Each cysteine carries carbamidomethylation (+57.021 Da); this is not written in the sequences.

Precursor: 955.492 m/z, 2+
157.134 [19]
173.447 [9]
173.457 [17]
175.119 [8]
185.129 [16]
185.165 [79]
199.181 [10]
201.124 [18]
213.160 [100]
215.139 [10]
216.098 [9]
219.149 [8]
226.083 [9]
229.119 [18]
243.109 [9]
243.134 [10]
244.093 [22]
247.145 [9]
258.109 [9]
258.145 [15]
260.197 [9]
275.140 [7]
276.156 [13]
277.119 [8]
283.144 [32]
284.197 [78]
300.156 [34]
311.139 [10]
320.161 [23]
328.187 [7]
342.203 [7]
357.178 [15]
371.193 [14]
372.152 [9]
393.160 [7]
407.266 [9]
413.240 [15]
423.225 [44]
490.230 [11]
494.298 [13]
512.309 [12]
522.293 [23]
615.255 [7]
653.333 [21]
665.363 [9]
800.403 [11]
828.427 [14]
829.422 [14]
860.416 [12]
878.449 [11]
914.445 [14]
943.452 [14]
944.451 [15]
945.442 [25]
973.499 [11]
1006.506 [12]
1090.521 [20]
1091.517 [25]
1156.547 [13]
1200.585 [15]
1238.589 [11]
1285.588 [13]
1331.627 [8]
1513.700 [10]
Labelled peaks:
y2+ 276.156
y3+ 423.225
y4+ 522.293
y5+ 653.333
y6+ 800.403
y7+ 914.445
y9+ 1156.547
y10+ 1285.588
y12+ 1513.700
b2+ 213.160
b3+ 284.197
b5+ 512.309
y2-H2O+ 258.145
b5-H2O+ 494.298
a2+ 185.165
int(IA-CO) 157.134
int(IA) 185.129
int(ID-CO) 201.124
int(IE-CO) 215.139
int(EN-CO) 216.098
int(VF-CO) 219.149
int(EN-H2O) 226.083
int(ID) 229.119
int(NQ) 243.109
int(IE) 243.134
int(EN) 244.093
int(VF) 247.145
int(FE) 277.119
int(AID) 300.156
int(IDI) 342.203
int(IEN) 357.178
int(ENQ) 372.152
int(NFM) 393.160
int(IAID) 413.240
Match: VIAIDIENQNFMVFEK
Confidence: 99%
PTMs: none
Molecular formula: C87H136N20O26S
Bonds covered: 12 of 15
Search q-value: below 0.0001
Protein's organism: Fusobacterium nucleatum
Stretches of unproven order: V1-I2, N8-Q9, E15-K16

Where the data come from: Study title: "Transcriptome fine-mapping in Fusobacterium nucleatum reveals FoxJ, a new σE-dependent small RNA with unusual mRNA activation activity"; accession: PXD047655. Species sampled: Fusobacterium nucleatum subsp. nucleatum ATCC 23726. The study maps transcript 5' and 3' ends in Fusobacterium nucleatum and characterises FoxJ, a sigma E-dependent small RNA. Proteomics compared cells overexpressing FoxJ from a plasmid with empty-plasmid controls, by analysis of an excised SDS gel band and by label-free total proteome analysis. Sample details: strain: ATCC 23726; material: cells; genome: NZ_CP028109.1. The proteins underwent trypsin digestion. Instrument: Orbitrap Fusion (fragmentation by HCD).